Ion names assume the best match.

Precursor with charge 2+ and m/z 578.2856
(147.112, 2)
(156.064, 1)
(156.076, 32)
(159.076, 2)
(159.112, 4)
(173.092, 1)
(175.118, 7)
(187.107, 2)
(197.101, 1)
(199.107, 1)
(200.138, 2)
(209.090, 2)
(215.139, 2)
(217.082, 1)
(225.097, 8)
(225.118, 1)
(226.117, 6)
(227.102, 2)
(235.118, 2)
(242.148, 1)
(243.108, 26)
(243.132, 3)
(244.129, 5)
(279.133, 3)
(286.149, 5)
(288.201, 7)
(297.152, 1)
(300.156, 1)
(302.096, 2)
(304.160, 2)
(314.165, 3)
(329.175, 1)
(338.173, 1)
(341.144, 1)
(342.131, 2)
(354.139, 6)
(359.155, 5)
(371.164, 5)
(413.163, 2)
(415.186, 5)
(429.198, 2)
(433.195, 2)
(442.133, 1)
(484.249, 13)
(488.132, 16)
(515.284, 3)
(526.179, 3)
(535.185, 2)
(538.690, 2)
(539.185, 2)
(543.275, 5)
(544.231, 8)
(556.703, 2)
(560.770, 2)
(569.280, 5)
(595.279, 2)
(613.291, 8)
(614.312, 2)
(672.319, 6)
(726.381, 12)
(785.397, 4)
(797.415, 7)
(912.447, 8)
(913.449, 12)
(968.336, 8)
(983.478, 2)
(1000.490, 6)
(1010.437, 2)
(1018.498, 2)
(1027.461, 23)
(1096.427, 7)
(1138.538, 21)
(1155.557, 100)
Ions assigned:
| m/z | ion |
|---|---|
| 156.076 | y1 +H |
| 243.108 | y2 +S |
| 371.164 | y3 +Q |
| 484.249 | y4 +L |
| 613.291 | y5 +E |
| 726.381 | y6 +L |
| 797.415 | y7 +A |
| 912.447 | y8 +D |
| 1027.461 | y9 +D |
| 244.129 | b2 +KD |
| 359.155 | b3 +D |
| 543.275 | b5 +AL |
| 672.319 | b6 +E |
| 785.397 | b7 +L |
| 913.449 | b8 +Q |
| 1000.490 | b9 +S |
| 225.097 | y2-H2O |
| 354.139 | y3-NH3 |
| 595.279 | y5-H2O |
| 1010.437 | y9-NH3 |
| 226.117 | b2-H2O |
| 227.102 | b2-NH3 |
| 341.144 | b3-H2O |
| 342.131 | b3-NH3 |
| 413.163 | b4-NH3 |
| 983.478 | b9-NH3 |
| 515.284 | a5 |
| 569.280 | precursor-H2O++ |
| 1155.557 | precursor |
| 215.139 | LE-CO internal |
| 242.148 | LQ internal |
| 243.132 | LE internal |
| 300.156 | DAL internal |
| 302.096 | DDA internal |
| 429.198 | DALE internal |
What it could be:
1) KDDALELQSH [0.99]
Mods: none
Theoretical neutral mass: 1154.5568 Da
Mass error: -0.1 ppm
Share of listed intensity explained: 71%
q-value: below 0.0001
Source protein: A-kinase anchor protein 12 (AKAP12, Q02952)
Location: 1316-1325
Neutral mass: 1154.557 Da
Stretches of unproven order: none

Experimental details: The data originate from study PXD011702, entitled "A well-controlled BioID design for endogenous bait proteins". Sample: Homo sapiens. Conditions of this sample: strain: HCT116; material: cells; treatment: doxorubicin and biotin; dose: doxorubicin 1 µM; biotin 50 µM; time: 24 h; medium: McCoy's 5A with dialyzed FBS; extract: streptavidin enrichment of biotinylated proteins. Cleaved with trypsin. Instrument for these spectra: Q Exactive. These are deconvoluted peaks, so an ion of higher charge, the precursor included, can appear at its 1+ m/z.